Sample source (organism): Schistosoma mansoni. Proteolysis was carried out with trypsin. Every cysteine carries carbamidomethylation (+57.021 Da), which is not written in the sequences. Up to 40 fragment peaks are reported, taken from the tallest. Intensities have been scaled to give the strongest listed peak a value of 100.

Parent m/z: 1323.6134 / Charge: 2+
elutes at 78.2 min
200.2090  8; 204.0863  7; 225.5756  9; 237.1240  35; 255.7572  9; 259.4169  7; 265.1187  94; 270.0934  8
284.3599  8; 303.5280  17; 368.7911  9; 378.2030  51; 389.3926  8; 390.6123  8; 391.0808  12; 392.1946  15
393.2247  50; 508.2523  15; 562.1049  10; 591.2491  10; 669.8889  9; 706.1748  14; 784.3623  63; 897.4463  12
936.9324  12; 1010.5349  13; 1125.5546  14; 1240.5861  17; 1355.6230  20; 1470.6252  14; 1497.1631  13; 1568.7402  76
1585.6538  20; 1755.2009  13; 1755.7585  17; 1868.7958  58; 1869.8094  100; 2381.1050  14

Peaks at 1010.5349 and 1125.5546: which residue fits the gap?
Delta = 115.0197; match: aspartate (D) (residue mass 115.0269).

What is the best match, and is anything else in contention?
#1 TYLVSNVGGGIDDDDDLIFEDFAR: high, 99%

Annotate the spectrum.
* 237.1240 = a2
* 265.1187 = b2
* 378.2030 = b3
* 393.2247 = y3
* 508.2523 = y4
* 784.3623 = y6
* 897.4463 = y7
* 1010.5349 = y8
* 1125.5546 = y9
* 1240.5861 = y10
* 1355.6230 = y11
* 1470.6252 = y12
* 1585.6538 = y13
* 1755.7585 = y15
* 1869.8094 = y17

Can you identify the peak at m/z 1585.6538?
That peak, m/z 1585.6538, is y13: the last 13 residues (DDDDDLIFEDFAR), charge 1+.

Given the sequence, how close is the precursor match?
Calculated m/z 1323.6139 implies an error of -0.4 ppm.